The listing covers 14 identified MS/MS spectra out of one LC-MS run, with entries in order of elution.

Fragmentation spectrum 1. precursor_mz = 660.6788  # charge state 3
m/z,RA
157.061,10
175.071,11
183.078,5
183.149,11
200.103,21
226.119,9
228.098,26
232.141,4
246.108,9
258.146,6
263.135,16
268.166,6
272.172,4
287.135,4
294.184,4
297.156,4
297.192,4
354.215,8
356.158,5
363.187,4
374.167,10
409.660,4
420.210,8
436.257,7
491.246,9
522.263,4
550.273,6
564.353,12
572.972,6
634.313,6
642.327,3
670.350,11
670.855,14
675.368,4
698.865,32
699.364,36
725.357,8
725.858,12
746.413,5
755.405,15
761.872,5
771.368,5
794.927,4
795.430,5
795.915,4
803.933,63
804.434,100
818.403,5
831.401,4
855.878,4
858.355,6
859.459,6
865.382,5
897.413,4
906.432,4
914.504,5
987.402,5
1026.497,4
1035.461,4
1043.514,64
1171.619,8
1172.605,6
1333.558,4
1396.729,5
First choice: SSAQPLGPAKPQAQQAGSEK
Reliability: secure, 99%
PTMs: none
Calculated mass: 1979.0072 Da
Residues whose order the peaks leave open: P8-A9, P11-Q12, A13-Q15, S18-K20
Assignments:
157.061,b2-H2O
175.071,b2
200.103,internal AQ
226.119,internal QP
228.098,b3-H2O
246.108,b3
258.146,y2-H2O
268.166,internal PLG
287.135,internal SAQ
297.156,internal AQP
297.192,internal PAK
354.215,internal KPQ
356.158,b4-H2O
363.187,y3
374.167,b4
420.210,y4
436.257,internal PLGPA
491.246,y5
522.263,y10++
564.353,internal PLGPAK
670.350,y13++
670.855,y13++ M+1
698.865,y14++
699.364,y14++ M+1
746.413,y15-H2O++
755.405,y15++
794.927,y16-H2O++
795.430,y16-NH3++
803.933,y16++
804.434,y16++ M+1
818.403,y8
859.459,y17-NH3++
1026.497,y10-NH3
1043.514,y10
1171.619,y11
1396.729,y14

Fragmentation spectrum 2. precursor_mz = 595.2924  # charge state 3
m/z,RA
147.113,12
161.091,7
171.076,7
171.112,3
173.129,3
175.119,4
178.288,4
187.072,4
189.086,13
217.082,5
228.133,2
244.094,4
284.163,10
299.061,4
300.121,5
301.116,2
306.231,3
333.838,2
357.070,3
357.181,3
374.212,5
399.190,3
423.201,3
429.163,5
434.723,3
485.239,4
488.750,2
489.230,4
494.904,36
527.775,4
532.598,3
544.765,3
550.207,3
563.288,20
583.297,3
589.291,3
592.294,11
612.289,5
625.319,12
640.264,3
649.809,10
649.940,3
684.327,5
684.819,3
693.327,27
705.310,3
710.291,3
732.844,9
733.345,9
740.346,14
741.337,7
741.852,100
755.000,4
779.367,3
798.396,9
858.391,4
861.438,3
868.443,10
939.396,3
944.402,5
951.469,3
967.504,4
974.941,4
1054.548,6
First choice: TSLPSDESVKDHNAAGR
Reliability: secure, 99%
PTMs: none
Calculated mass: 1782.8497 Da
Residues whose order the peaks leave open: T1-S2, H12-N13, A15-G16
Assignments:
161.091,a2
171.076,b2-H2O
175.119,y1
189.086,b2
217.082,internal ES
284.163,b3-H2O
300.121,internal PSD
374.212,y4
429.163,internal PSDE
434.723,y8++
494.904,y14+++
527.775,y10++
532.598,y15+++
583.297,y11-H2O++
589.291,parent-H2O+++
592.294,y11++
625.319,y6
649.809,y12++
684.327,y13-H2O++
684.819,y13-NH3++
693.327,y13++
732.844,b14-NH3++
733.345,y14-NH3++
740.346,y7
741.337,b14++
741.852,y14++
798.396,y15++
868.443,y8
967.504,y9
1054.548,y10

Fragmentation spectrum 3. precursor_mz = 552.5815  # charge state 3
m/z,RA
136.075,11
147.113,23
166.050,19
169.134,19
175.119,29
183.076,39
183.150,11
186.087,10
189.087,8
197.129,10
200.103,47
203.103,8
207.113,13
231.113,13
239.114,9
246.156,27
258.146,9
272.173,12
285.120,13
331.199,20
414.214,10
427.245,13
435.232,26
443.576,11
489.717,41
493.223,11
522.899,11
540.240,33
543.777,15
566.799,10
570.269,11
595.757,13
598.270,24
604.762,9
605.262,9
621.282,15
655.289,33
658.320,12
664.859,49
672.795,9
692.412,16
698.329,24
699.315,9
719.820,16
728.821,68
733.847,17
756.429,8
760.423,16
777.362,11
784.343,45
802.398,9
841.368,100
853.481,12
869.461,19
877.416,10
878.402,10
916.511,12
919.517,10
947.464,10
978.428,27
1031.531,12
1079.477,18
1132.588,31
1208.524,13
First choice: AQFTETHGYQC[Carbamidomethyl]SAR
Reliability: secure, 99%
PTMs: carbamidomethylation on C11
Calculated mass: 1654.7158 Da
Residues whose order the peaks leave open: A1-Q2, C11-S12
Assignments:
136.075,imm. Y
175.119,y1
183.076,b2-NH3
200.103,b2
239.114,internal TH
246.156,y2
489.717,y8++
493.223,y4
540.240,y9++
595.757,y10-H2O++
604.762,y10++
605.262,y10++ M+1
621.282,y5
655.289,y11++
719.820,y12-H2O++
728.821,y12++
784.343,y6
841.368,y7
978.428,y8
1079.477,y9
1208.524,y10

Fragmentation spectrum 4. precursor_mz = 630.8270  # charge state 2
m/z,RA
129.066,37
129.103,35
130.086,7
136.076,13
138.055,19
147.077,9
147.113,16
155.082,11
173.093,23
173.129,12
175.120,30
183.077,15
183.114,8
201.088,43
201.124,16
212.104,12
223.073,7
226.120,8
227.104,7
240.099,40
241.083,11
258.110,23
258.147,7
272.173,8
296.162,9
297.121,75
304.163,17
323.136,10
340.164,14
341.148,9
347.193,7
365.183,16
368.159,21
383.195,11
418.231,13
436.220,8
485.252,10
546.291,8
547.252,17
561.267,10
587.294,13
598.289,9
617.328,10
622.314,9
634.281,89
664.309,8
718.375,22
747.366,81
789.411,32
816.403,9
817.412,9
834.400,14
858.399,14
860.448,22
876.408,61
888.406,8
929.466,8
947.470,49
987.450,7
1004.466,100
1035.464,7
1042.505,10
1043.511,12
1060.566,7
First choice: EALSAATAQAAEK
Reliability: secure, 99%
PTMs: none
Calculated mass: 1259.6357 Da
Residues whose order the peaks leave open: E1-A2, L3-S4, A11-E12
Assignments:
129.103,y1-H2O
130.086,y1-NH3
147.113,y1
173.093,a2
183.077,b2-H2O
201.088,b2
258.147,y2-H2O
296.162,b3-H2O
347.193,y3
383.195,b4-H2O
418.231,y4
546.291,y5
617.328,y6
622.314,parent-NH3++
718.375,y7
789.411,y8
860.448,y9
929.466,y10-H2O
1060.566,y11

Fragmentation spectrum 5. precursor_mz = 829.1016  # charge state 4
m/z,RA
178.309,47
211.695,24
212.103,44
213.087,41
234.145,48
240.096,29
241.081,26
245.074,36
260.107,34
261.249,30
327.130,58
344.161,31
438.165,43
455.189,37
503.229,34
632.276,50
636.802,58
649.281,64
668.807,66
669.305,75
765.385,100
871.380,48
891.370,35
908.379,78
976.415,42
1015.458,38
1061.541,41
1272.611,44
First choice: MQKDEFEPDNQEQEDNPNAEM[Oxidation]EDKTASK
Reliability: probable, 90%
PTMs: oxidation on M21
Calculated mass: 3312.3671 Da
Residues whose order the peaks leave open: M1-Q2, K3-D4, F6-E7, P8-Q11, E12-N16, P17-A26, S27-K28
Assignments:
234.145,y2
260.107,b2
327.130,internal PDN
455.189,internal PDNQ
503.229,b4
632.276,b5
668.807,y12++
669.305,y12++ M+1
908.379,b7
976.415,y17++
1272.611,y12-CH4SO

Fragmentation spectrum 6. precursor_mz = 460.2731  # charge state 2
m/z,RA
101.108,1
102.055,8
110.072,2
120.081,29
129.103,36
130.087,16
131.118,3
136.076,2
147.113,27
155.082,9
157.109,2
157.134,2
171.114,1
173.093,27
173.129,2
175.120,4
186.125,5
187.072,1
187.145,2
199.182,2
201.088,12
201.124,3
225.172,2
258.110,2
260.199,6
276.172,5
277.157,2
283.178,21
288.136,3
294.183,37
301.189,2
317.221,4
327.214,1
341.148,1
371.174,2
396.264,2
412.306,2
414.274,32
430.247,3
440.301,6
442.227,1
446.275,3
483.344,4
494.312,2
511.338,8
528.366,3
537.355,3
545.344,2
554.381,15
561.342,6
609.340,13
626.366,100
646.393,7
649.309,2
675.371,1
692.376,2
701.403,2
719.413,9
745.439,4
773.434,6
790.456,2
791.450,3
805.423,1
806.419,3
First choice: RLGLADFK
Reliability: secure, 99%
PTMs: none
Calculated mass: 918.5287 Da
Residues whose order the peaks leave open: R1-G3
Assignments:
101.108,imm. K
120.081,imm. F
129.103,y1-H2O
130.087,y1-NH3
147.113,y1
171.114,internal LG
187.072,internal AD
276.172,y2-H2O
277.157,y2-NH3
294.183,y2
327.214,b3
412.306,a4
440.301,b4
483.344,a5
494.312,b5-NH3
511.338,b5
609.340,b6-NH3
626.366,b6
745.439,a7
773.434,b7

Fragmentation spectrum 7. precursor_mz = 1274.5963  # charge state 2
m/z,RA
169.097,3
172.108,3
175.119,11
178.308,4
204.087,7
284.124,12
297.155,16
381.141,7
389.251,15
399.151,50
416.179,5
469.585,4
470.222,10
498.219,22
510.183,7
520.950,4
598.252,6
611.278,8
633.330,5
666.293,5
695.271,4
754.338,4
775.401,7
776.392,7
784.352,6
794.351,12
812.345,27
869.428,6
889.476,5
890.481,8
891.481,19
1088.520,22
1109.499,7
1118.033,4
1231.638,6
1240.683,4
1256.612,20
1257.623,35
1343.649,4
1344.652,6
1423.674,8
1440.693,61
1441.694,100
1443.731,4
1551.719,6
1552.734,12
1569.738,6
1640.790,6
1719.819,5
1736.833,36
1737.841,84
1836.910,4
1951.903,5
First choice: GGAEPGEDVPAQPSPAPSEAAEDTLR
Reliability: probable, 90%
PTMs: none
Calculated mass: 2547.1725 Da
Residues whose order the peaks leave open: G1-E7, D8-V9, P10-Q12, P15-A16, P17-E19, E22-D23, T24-L25
Assignments:
175.119,y1
284.124,internal EPG
297.155,internal PAQ
389.251,y3
399.151,internal PGED
498.219,internal PGEDV
598.252,b7
633.330,y5
695.271,b8-H2O
775.401,y7
784.352,a9
812.345,b9
1088.520,y10
1256.612,y12
1343.649,y13
1344.652,y13 M+1
1423.674,y14-NH3
1440.693,y14
1441.694,y14 M+1
1551.719,y15-NH3
1719.819,y17-NH3
1736.833,y17

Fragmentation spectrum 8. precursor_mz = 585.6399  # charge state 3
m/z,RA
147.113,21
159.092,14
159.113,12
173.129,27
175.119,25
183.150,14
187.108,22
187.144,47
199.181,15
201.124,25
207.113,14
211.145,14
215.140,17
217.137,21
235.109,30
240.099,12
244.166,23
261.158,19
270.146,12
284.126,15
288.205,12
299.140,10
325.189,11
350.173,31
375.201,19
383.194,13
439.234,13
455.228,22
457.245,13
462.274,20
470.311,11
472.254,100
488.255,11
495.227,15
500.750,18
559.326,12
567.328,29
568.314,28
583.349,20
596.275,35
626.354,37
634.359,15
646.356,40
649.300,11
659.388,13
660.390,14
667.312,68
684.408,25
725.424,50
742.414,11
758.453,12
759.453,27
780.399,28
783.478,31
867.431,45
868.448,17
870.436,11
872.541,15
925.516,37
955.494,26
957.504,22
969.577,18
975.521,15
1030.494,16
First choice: KLTPGEVYSLATC[Carbamidomethyl]STK
Reliability: secure, 99%
PTMs: carbamidomethylation on C13
Calculated mass: 1753.8920 Da
Residues whose order the peaks leave open: K1-E6, C13-T15
Assignments:
147.113,y1
284.126,internal PGE
350.173,internal VYS
383.194,internal PGEV
495.227,y4
596.275,y5
626.354,b6
649.300,y6-H2O
667.312,y6
725.424,b7
780.399,y7
867.431,y8
957.504,b9-H2O
975.521,b9
1030.494,y9

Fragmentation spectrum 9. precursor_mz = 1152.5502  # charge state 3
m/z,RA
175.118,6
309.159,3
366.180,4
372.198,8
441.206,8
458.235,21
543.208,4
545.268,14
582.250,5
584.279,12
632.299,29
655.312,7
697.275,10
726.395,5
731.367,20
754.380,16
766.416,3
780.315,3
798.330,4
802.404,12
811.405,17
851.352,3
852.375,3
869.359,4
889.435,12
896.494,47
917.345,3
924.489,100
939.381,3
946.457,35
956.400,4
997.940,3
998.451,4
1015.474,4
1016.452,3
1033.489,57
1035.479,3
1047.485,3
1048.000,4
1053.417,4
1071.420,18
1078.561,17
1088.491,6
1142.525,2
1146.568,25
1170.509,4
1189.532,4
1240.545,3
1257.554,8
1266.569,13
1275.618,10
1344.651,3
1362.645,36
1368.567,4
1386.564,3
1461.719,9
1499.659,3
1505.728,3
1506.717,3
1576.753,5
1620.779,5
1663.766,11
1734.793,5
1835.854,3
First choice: SAGRPDAVGLPGPGGSEDTASDVSELSGSAVSSPGER
Reliability: secure, 99%
PTMs: none
Calculated mass: 3454.6084 Da
Residues whose order the peaks leave open: S1-R4, P5-D6, P11-G12, P13-E17, P34-E36
Assignments:
175.118,y1
372.198,b4
441.206,y4-NH3
458.235,y4
545.268,y5
584.279,b6
632.299,y6
655.312,b7
731.367,y7
754.380,b8
802.404,y8
811.405,b9
889.435,y9
896.494,a10
924.489,b10
946.457,y10
1015.474,y11-H2O
1016.452,y11-NH3
1033.489,y11
1047.485,b23++
1078.561,b12
1146.568,y12
1189.532,y25++
1257.554,y27-H2O++
1266.569,y27++
1275.618,y13
1344.651,y14-H2O
1362.645,y14
1461.719,y15
1505.728,b17
1576.753,y16
1663.766,y17
1734.793,y18
1835.854,y19

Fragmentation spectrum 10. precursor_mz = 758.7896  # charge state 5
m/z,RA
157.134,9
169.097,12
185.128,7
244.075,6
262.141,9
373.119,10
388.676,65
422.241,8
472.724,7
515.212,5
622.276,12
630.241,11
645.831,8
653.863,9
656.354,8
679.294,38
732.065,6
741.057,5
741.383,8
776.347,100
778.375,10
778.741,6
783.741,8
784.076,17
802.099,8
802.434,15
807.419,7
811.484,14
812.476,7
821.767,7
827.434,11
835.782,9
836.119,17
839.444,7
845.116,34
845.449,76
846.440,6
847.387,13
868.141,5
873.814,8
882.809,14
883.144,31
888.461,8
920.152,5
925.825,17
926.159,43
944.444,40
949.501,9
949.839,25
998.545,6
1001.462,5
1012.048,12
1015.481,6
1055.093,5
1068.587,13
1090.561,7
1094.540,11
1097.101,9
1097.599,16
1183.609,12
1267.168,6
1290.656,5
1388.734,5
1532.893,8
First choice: LAQELRPQIQELLHSEHLGPNELEAPAPGGSSEDK
Reliability: probable, 90%
PTMs: none
Calculated mass: 3788.8969 Da
Residues whose order the peaks leave open: L1-A2, Q3-E11, H14-H17, P20-N21, G30-E33, D34-K35
Assignments:
157.134,a2
169.097,internal AP
185.128,b2
262.141,y2
388.676,y8++
472.724,y10++
515.212,internal PGGSSE
622.276,y6
653.863,b11++
679.294,y7
776.347,y8
802.099,b21+++
802.434,b21+++ M+1
845.116,b22+++
845.449,b22+++ M+1
847.387,y9
882.809,b23+++
883.144,b23+++ M+1
925.825,b24+++
926.159,b24+++ M+1
944.444,y10
949.501,b25+++
949.839,b25+++ M+1
1012.048,b17++
1015.481,y11
1068.587,b18++
1097.101,b19++
1097.599,b19++ M+1
1267.168,b22++
1532.893,b13

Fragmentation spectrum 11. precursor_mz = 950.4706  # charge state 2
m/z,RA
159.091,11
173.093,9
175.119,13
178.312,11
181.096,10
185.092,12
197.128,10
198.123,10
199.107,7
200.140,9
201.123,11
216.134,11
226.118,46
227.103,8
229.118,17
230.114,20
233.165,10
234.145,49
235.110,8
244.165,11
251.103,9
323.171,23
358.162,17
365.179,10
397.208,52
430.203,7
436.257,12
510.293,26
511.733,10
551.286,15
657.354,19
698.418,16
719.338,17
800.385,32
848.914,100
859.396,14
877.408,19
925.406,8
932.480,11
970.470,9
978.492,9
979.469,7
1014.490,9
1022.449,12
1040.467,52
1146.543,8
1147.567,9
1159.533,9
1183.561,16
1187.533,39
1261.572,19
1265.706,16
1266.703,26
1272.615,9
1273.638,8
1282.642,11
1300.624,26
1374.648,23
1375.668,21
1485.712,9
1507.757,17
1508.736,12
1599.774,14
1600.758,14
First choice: TAGYPQVNVTNFTSSWK
Reliability: probable, 85%
PTMs: none
Calculated mass: 1898.9163 Da
Residues whose order the peaks leave open: T1-A2, P5-Q6, N8-V9, T10-K17
Assignments:
159.091,imm. W
173.093,b2
230.114,b3
970.470,y8
1014.490,b10-NH3
1183.561,y10
1282.642,y11
1375.668,b13-H2O
1507.757,y13

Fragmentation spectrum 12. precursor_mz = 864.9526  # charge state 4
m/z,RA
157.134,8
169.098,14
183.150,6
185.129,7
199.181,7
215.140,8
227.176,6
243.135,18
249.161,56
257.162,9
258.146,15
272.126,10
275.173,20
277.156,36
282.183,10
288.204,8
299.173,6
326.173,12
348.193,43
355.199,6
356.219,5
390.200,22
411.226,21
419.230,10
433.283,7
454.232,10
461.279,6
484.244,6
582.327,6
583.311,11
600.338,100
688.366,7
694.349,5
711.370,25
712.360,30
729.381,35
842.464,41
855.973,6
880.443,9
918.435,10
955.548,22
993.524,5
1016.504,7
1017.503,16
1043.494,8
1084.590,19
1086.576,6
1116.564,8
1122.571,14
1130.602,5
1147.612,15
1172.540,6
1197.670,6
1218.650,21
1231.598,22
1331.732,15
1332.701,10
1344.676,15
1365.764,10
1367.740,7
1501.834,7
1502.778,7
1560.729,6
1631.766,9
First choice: YIAIASTTVETTEPEKEVEPALELLEPIDQK
Reliability: probable, 90%
PTMs: none
Calculated mass: 3455.7811 Da
Residues whose order the peaks leave open: Y1-I2, A5-E19, P20-A21, P27-I28, Q30-K31
Assignments:
157.134,internal IA-CO
169.098,internal PA
185.129,internal IA
199.181,internal LL-CO
215.140,internal LE-CO
227.176,internal LL
243.135,internal LE
249.161,a2
257.162,y2-H2O
258.146,y2-NH3
275.173,y2
277.156,b2
282.183,internal PAL
326.173,internal VEP
348.193,b3
355.199,internal PEK
356.219,internal LEL
390.200,y3
411.226,internal EPAL
433.283,a4
454.232,internal PIDQ
461.279,b4
484.244,internal EPEK
582.327,y5-H2O
583.311,y5-NH3
600.338,y5
711.370,y6-H2O
712.360,y6-NH3
729.381,y6
842.464,y7
955.548,y8
1084.590,y9
1197.670,y10
1365.764,y12

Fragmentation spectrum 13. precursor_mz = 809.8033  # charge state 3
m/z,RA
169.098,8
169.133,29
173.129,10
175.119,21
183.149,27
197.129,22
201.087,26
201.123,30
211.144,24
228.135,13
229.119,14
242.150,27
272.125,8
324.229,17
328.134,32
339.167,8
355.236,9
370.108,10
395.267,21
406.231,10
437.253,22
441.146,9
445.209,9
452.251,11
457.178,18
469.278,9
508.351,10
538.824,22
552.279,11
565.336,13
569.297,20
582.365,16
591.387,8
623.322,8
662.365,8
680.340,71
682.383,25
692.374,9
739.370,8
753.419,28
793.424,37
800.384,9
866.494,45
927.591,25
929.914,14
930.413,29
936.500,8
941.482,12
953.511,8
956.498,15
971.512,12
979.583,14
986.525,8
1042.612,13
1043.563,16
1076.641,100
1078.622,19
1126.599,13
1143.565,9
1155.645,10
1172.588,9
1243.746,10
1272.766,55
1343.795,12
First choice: GAILNISSASGIAPVPLLAIYSATK
Reliability: secure, 99%
PTMs: none
Calculated mass: 2426.3785 Da
Residues whose order the peaks leave open: G1-I3, S7-G11, P14-V15, S22-K25
Assignments:
242.150,b3
324.229,internal PLL
355.236,b4
395.267,internal PLLA
406.231,y4
452.251,b5-NH3
469.278,b5
508.351,internal PLLAI
538.824,y10++
565.336,b6-NH3
569.297,y5
582.365,b6
591.387,internal PVPLLA
682.383,y6
753.419,y7
866.494,y8
953.511,b11-H2O
971.512,b11
979.583,y9
1076.641,y10
1155.645,b13
1272.766,y12
1343.795,y13

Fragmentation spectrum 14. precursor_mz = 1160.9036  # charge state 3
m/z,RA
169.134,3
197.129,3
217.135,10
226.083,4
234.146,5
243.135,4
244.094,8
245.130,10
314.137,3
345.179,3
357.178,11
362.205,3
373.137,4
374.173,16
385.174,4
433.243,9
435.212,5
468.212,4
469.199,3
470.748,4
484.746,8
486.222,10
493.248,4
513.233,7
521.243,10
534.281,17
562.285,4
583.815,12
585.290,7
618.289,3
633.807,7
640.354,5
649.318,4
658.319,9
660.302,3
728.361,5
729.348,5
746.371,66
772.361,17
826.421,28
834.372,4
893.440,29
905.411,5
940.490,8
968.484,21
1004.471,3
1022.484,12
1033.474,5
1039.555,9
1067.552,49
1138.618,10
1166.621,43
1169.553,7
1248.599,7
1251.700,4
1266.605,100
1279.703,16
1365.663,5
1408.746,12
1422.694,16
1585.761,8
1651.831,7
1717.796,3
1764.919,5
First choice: SAIRDDNPVVVLENELMYGVPFEFPSEAQSK
Reliability: secure, 99%
PTMs: none
Calculated mass: 3479.6919 Da
Residues whose order the peaks leave open: S1-D6, N14-E15, S30-K31
Assignments:
169.134,internal PV-CO
197.129,internal PV
217.135,internal PF-CO
226.083,internal EN-H2O
234.146,y2
243.135,internal LE
244.094,internal EN
245.130,internal PF
314.137,internal PSE
345.179,y3-NH3
357.178,internal LEN
362.205,y3
373.137,internal ENE
374.173,internal ELM
385.174,internal PSEA
433.243,y4
435.212,b8++
484.746,b9++
486.222,internal LENE
513.233,internal PSEAQ
521.243,internal PFEF
534.281,b10++
562.285,y5
583.815,b11++
633.807,y11++
640.354,b12++
649.318,y6
658.319,b6
728.361,y7-H2O
729.348,y7-NH3
746.371,y7
772.361,b7
826.421,b15++
893.440,y8
940.490,a9
968.484,b9
1004.471,y9-H2O
1022.484,y9
1039.555,a10
1067.552,b10
1138.618,a11
1166.621,b11
1169.553,y10
1248.599,y11-H2O
1266.605,y11
1279.703,b12
1365.663,y12
1408.746,b13
1422.694,y13
1585.761,y14
1651.831,b15
1764.919,b16

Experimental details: The sample analysed here came from Zalophus californianus. Digest: trypsin. The experiment used Orbitrap Fusion Lumos as its mass spectrometer.